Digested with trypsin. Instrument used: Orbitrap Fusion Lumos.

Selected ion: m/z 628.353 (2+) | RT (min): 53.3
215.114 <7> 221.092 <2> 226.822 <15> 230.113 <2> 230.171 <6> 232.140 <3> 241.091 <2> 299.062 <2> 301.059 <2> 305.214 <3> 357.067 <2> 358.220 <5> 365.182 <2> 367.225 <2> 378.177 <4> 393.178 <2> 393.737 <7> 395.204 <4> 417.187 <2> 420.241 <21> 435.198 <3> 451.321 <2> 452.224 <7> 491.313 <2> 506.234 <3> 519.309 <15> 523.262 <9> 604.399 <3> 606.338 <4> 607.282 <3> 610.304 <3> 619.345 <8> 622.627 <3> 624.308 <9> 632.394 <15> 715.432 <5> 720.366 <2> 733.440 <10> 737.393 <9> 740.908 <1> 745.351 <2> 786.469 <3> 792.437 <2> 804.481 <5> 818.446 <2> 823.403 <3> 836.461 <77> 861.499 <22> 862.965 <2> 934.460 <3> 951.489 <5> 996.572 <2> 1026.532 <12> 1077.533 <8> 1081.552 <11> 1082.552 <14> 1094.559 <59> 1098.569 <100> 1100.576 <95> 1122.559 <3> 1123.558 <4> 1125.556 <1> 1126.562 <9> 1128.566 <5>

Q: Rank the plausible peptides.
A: [+304.2071]-DVLTAGYGR
Estimated confidence: very high
Lower-ranked matches: none close

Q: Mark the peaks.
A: 215.114 -> y2-NH3+ | 230.113 -> int(TAG) | 232.140 -> y2+ | 305.214 -> tag ion | 378.177 -> y3-NH3+ | 393.178 -> int(TAGY) | 395.204 -> y3+ | 420.241 -> b1+ | 435.198 -> y4-NH3+ | 452.224 -> y4+ | 491.313 -> a2+ | 506.234 -> y5-NH3+ | 519.309 -> b2+ | 523.262 -> y5+ | 604.399 -> a3+ | 607.282 -> y6-NH3+ | 619.345 -> precursor-H2O++ | 624.308 -> y6+ | 632.394 -> b3+ | 715.432 -> b4-H2O+ | 720.366 -> y7-NH3+ | 733.440 -> b4+ | 737.393 -> y7+ | 786.469 -> b5-H2O+ | 804.481 -> b5+ | 818.446 -> y8-H2O+ | 836.461 -> y8+ | 861.499 -> b6+

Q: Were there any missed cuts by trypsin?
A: Missed sites: 0.